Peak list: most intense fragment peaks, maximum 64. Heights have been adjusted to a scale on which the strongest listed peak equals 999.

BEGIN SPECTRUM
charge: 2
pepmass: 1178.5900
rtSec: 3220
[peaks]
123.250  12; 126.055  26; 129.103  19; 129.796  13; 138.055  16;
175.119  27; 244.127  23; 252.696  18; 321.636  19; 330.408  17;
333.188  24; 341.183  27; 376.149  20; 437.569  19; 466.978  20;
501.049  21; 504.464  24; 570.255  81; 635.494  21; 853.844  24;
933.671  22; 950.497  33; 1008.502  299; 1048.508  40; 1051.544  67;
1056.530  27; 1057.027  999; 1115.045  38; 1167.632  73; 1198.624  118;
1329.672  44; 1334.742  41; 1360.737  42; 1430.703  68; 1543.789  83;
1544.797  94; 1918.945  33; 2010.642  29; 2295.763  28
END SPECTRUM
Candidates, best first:
* KDPPPYN(deam)LTMFTGNAYIVASR 99%
Mods: deamidation on N7
Calculated monoisotopic mass: 2355.1569 Da
Precursor mass error: +3.6 ppm
Share of listed intensity explained: 79%
Source protein: Beta-1,3-galactosyl-O-glycosyl-glycoprotein beta-1,6-N-acetylglucosaminyltransferase 3 (GCNT3, O95395)
Protein positions: 283-303
Measured neutral mass: 2355.165 Da
Stretches of unproven order: K1-D2, P5-N7, G13-V18, A19-S20
Fragment assignments:
y1 175.119
y3 333.188
y9 950.497
y10 1051.544
y11 1198.624
y12 1329.672
y13 1430.703
y14 1543.789
y17 1918.945
y18^2+ 1008.502
y19^2+ 1057.027
b2 244.127
b3 341.183
y19-NH3^2+ 1048.508
PYN(deam) internal 376.149
PPPYN(deam) internal 570.255
y14 iso1 1544.797

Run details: The origin of the sample is Homo sapiens. Enzyme: trypsin. How were the ions fragmented? By HCD.